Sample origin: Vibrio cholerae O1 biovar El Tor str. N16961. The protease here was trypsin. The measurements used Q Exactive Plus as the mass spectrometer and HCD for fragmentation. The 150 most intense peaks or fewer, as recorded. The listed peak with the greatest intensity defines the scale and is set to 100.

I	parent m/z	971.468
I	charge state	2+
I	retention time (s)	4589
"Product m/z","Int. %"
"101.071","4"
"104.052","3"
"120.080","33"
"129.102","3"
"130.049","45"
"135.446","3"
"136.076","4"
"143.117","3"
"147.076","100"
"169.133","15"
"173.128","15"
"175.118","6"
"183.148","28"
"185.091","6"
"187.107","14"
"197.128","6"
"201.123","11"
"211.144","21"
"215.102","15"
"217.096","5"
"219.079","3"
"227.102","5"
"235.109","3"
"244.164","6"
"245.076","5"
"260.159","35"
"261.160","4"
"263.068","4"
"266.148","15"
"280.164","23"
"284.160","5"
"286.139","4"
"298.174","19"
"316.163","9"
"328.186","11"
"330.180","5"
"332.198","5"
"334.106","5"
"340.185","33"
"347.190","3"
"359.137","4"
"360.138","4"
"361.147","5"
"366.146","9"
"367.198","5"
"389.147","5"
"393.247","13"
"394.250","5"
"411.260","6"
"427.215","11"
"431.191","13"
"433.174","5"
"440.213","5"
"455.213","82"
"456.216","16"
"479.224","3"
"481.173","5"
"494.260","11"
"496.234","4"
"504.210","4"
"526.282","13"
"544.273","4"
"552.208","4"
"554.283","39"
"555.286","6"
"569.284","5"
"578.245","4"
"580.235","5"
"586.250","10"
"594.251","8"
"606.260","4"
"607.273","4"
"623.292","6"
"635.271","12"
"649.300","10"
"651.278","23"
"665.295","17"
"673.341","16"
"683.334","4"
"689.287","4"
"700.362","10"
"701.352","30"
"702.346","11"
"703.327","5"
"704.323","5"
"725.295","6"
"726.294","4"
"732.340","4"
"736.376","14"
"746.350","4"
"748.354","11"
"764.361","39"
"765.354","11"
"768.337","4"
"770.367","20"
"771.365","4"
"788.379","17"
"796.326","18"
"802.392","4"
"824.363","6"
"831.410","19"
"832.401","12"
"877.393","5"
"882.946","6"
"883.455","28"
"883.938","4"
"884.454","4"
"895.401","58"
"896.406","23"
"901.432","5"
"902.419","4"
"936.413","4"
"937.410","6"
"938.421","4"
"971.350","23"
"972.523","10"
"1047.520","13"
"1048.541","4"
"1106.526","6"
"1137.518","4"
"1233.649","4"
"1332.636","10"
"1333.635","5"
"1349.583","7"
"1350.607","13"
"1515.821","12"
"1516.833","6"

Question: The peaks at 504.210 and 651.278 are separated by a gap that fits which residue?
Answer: The observed gap, 147.068, agrees with the residue mass of phenylalanine (F), 147.068.

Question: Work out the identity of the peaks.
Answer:
* 147.076 = y1 +Q
* 260.159 = y2 +I
* 347.190 = y3 +S
* 494.260 = y4 +F
* 286.139 = b3 +AVD
* 433.174 = b4 +M[Oxidation]
* 504.210 = b5 +A
* 651.278 = b6 +F
* 764.361 = b7 +L
* 895.401 = b8 +M
* 130.049 = y1-NH3
* 440.213 = b5-CH4SO
* 700.362 = b7-CH4SO
* 746.350 = b7-H2O
* 877.393 = b8-H2O
* 143.117 = a2
* 332.198 = int AFL
* 334.106 = int DM[Oxidation]A
* 340.185 = int PIE
* 366.146 = int M[Oxidation]AF
* 455.213 = int PIED
* 481.173 = int DM[Oxidation]AF
* 554.283 = int PIEDV
* 701.352 = int PIEDVF
* 101.071 = Q immonium
* 104.052 = M immonium
* 120.080 = F immonium
* 261.160 = y2 isotope
* 456.216 = int PIED isotope
* 555.286 = int PIEDV isotope
* 896.406 = b8 isotope

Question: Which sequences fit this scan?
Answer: AVDM[Oxidation]AFLMPIEDVFSIQ [high]